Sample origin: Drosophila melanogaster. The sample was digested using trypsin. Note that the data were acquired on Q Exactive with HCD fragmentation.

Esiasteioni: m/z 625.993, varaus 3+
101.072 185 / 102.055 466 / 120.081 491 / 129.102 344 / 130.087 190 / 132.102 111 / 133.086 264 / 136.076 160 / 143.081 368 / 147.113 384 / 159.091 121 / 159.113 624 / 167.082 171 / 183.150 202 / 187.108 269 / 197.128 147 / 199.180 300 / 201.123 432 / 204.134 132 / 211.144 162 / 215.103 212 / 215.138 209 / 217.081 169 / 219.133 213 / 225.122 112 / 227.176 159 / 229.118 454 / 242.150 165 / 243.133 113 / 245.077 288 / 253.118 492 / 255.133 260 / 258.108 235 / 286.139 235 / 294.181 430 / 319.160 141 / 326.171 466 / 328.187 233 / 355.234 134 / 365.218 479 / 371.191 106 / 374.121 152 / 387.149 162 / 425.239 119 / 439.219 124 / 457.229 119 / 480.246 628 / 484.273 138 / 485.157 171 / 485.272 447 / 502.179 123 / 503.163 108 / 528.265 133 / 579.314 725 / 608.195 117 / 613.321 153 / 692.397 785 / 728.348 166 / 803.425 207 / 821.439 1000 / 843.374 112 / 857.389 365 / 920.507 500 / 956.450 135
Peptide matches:
1. ILQEEDEVVEIVDAFK: very strong
Formula: C84H134N18O30
Calculated mass: 1874.9513 Da
Share of listed intensity explained: 70%
Backbone bonds with an ion: 14 of 15
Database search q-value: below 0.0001
From protein: Zinc finger protein indra (indra, Q8IRH5)
Location: 527-542
Organism: Drosophila melanogaster
Precursor neutral mass: 1874.957 Da
Order not shown by the fragments: none
Peaks accounted for:
101.072 185 imm. Q / 102.055 466 imm. E / 120.081 491 imm. F / 129.102 344 y1-H2O / 130.087 190 y1-NH3 / 132.102 111 unknown / 133.086 264 unknown / 136.076 160 unknown / 143.081 368 unknown / 147.113 384 y1 / 159.091 121 unknown / 159.113 624 unknown / 167.082 171 unknown / 183.150 202 unknown / 187.108 269 VD-CO internal / 197.128 147 unknown / 199.180 300 a2 / 201.123 432 EV-CO internal / 204.134 132 unknown / 211.144 162 unknown / 215.103 212 VD internal / 215.138 209 EI-CO internal / 217.081 169 ED-CO internal / 219.133 213 unknown / 225.122 112 EI-H2O internal / 227.176 159 b2 / 229.118 454 EV internal / 242.150 165 LQ internal / 243.133 113 EI internal / 245.077 288 ED internal / 253.118 492 unknown / 255.133 260 unknown / 258.108 235 QE internal / 286.139 235 VDA internal / 294.181 430 y2 / 319.160 141 unknown / 326.171 466 unknown / 328.187 233 EVV internal / 355.234 134 b3 / 365.218 479 y3 / 371.191 106 LQE internal / 374.121 152 EED internal / 387.149 162 QEE internal / 425.239 119 unknown / 439.219 124 unknown / 457.229 119 EVVE internal / 480.246 628 y4 / 484.273 138 b4 / 485.157 171 unknown / 485.272 447 unknown / 502.179 123 QEED internal / 503.163 108 EEDE internal / 528.265 133 unknown / 579.314 725 y5 / 608.195 117 unknown / 613.321 153 b5 / 692.397 785 y6 / 728.348 166 b6 / 803.425 207 y7-H2O / 821.439 1000 y7 / 843.374 112 unknown / 857.389 365 b7 / 920.507 500 y8 / 956.450 135 b8